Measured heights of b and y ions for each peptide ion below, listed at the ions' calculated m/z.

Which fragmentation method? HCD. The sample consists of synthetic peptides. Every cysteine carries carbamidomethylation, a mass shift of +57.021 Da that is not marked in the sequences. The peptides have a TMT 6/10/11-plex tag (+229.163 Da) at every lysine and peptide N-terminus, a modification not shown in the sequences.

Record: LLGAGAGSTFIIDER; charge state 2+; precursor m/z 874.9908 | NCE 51
175.119 100 y1
304.162 98 y2
343.254 78 b1
419.188 6 y3
456.338 29 b2
513.360 37 b3
532.273 2 y4
584.397 22 b4
641.418 43 b5
645.357 1 y5
712.456 13 b6
769.477 14 b7
792.425 1 y6
856.509 9 b8
957.557 2 b9

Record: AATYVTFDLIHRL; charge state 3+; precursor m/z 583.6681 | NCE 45
213.135 3 y3^2
269.677 2 y4^2
288.203 12 y2
301.207 20 b1
372.244 34 b2
425.262 30 y3
473.292 100 b3
538.346 30 y4
636.355 65 b4
651.430 24 y5
735.424 15 b5
766.457 14 y6
836.472 4 b6
913.525 6 y7
1014.573 6 y8
1098.567 2 b8

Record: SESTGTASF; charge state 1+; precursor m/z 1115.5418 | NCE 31
253.118 2 y2
317.202 22 b1
446.245 65 b2
533.277 54 b3
634.325 52 b4
691.346 52 b5
792.394 100 b6
863.431 96 b7
950.463 68 b8

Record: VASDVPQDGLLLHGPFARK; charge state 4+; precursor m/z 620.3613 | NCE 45
329.239 11 b1
347.877 1 y7^3
376.276 12 y1
400.276 8 b2
424.271 2 y5^2
452.782 8 y6^2
487.308 6 b3
521.311 15 y7^2
577.853 8 y8^2
602.335 100 b4
634.395 6 y9^2
690.938 1 y10^2
701.403 21 b5
719.448 6 y11^2
776.962 4 y12^2
840.991 1 y13^2
847.535 3 y5
889.517 1 y14^2
904.557 12 y6
1041.615 8 y7
1098.563 1 b9
1154.700 3 y8
1267.784 1 y9

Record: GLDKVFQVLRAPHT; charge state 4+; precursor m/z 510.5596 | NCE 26
120.066 22 y1
257.124 6 y2
354.177 3 y3
436.784 14 b4^2
461.267 4 y8^2
486.318 64 b5^2
508.979 17 y11^3
515.303 8 b3
539.008 17 b10^3
559.852 28 b6^2
562.687 74 b11^3
595.038 78 b12^3
623.882 23 b7^2
640.724 100 b13^3
673.416 7 b8^2
694.399 12 y6
793.468 10 y7
921.526 4 y8

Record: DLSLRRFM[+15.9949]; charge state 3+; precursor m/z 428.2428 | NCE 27
166.053 10 y1
313.122 6 y2
345.197 100 b1
407.753 9 b5^2
458.281 32 b2
469.223 5 y3
469.766 87 y7^2
485.803 14 b6^2
545.313 33 b3
559.338 15 b7^2
658.397 3 b4

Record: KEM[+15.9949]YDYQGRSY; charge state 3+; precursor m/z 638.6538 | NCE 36
182.081 25 y1
269.113 27 y2
294.218 14 b1^2
358.739 59 b2^2
425.214 5 y3
432.257 9 b3^2
482.236 14 y4
513.788 2 b4^2
571.302 45 b5^2
587.428 5 b1
610.294 30 y5
652.833 14 b6^2
716.471 5 b2
716.863 7 b7^2
745.374 5 b8^2
773.358 100 y6
888.385 20 y7
1051.448 16 y8

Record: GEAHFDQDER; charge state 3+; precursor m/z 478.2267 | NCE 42
175.119 40 y1
287.192 12 b1
304.162 88 y2
312.669 20 b4^2
386.203 2 b5^2
416.234 100 b2
419.188 4 y3
443.716 12 b6^2
487.271 100 b3
547.247 19 y4
565.259 1 b8^2
624.330 12 b4
662.274 18 y5
809.342 16 y6
946.401 1 y7

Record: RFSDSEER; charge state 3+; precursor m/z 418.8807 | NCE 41
175.119 100 y1
193.639 23 b1^2
267.173 9 b2^2
304.162 71 y2
310.690 7 b3^2
368.203 75 b4^2
386.271 6 b1
411.719 16 b5^2
433.204 17 y3
476.240 8 b6^2
520.236 60 y4
635.263 9 y5
722.295 13 y6
735.399 6 b4
869.364 9 y7

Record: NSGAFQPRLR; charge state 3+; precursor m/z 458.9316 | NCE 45
175.119 71 y1
271.182 18 y4^2
288.203 18 y2
335.211 1 y5^2
344.213 20 b1
408.746 2 y6^2
431.245 26 b2
444.264 3 y7^2
472.775 3 y8^2
488.267 100 b3
516.291 4 y9^2
541.357 9 y4
544.296 2 b8^2
559.304 74 b4
669.415 2 y5
706.372 9 b5
816.484 3 y6
834.431 3 b6
944.542 3 y8
1031.574 2 y9

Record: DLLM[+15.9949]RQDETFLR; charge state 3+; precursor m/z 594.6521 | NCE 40
175.119 100 y1
288.203 13 y2
345.197 58 b1
435.271 11 y3
458.281 73 b2
532.778 10 y8^2
536.319 38 y4
559.297 16 b7^2
571.365 58 b3
623.819 6 b8^2
665.362 58 y5
674.342 8 b9^2
780.389 33 y6
908.447 30 y7